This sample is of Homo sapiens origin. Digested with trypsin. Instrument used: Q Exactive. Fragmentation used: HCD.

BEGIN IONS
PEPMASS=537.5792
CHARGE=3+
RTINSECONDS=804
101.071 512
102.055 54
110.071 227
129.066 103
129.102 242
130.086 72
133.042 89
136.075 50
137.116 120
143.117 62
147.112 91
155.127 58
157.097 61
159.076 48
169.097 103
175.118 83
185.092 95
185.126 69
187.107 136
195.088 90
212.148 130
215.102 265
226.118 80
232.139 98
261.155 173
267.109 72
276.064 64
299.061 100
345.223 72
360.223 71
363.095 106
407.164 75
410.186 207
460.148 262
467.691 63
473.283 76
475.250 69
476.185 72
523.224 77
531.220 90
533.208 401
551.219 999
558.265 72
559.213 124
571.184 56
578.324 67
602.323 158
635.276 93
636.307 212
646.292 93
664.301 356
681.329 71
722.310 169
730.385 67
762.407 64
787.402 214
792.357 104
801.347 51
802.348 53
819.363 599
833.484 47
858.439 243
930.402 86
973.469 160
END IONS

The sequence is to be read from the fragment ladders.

The precursor at m/z 537.5792 with charge 3+ has a neutral mass of 1609.716 Da.

y series, read from the C-terminus, beginning at water plus a proton (19.018):
y1 147.112: +128.094 = K
y2 261.155: +114.043 = N
y3 360.223: +99.068 = V
y4 475.250: +115.027 = D
y5 635.276: +160.026 = C(+57.02)
y6 722.310: +87.034 = S
y7 819.363: +97.053 = P
The gap from the last y ion to the whole peptide (MH+) is 791.36, which corresponds to residues left unassigned

Series: b; read from: N-terminus; start: a proton (1.007):
b2 195.088: +194.081 = a gap that may be G + H (this step gives no order)
b4 407.164: +212.076 = a gap that may be D + P (this step gives no order)
b6 551.219: +144.055 = a gap that may be G + S (this step gives no order)
b7 664.301: +113.082 = L/I
b8 792.357: +128.056 = Q

Sequence with mass gaps: <194.081><212.076><144.055>LQPSC[+57.0215]DVNK. Read L as L or I.

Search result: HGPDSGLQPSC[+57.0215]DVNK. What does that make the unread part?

194.081 = HG (calculated 194.080)
212.076 = PD (calculated 212.080)
144.055 = SG (calculated 144.053)
The peptide's calculated mass is 1609.715 Da.

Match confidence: 0.99
Assignments: 147.112 is y_1 +K | 261.155 is y_2 +N | 360.223 is y_3 +V | 475.250 is y_4 +D | 635.276 is y_5 +C[+57.0215] | 722.310 is y_6 +S | 819.363 is y_7 +P | 410.186 is y_7++ | 195.088 is b_2 +HG | 407.164 is b_4 +PD | 551.219 is b_6 +SG | 664.301 is b_7 +L | 792.357 is b_8 +Q | 129.102 is y_1-H2O | 130.086 is y_1-NH3 | 801.347 is y_7-H2O | 930.402 is y_8-NH3 | 476.185 is b_5-H2O | 533.208 is b_6-H2O | 267.109 is b_6-H2O++ | 646.292 is b_7-H2O | 523.224 is a_6 | 636.307 is a_7 | 157.097 is internal PS-CO | 185.092 is internal PS | 187.107 is internal DV-CO | 215.102 is internal DV | 226.118 is internal QP | 276.064 is internal C[+57.0215]D | 363.095 is internal SC[+57.0215]D | 460.148 is internal PSC[+57.0215]D | 559.213 is internal PSC[+57.0215]DV | 101.071 is Imm-Q | 110.071 is Imm-H | 133.042 is Imm-C(cam) | 802.348 is y_7-H2O isotope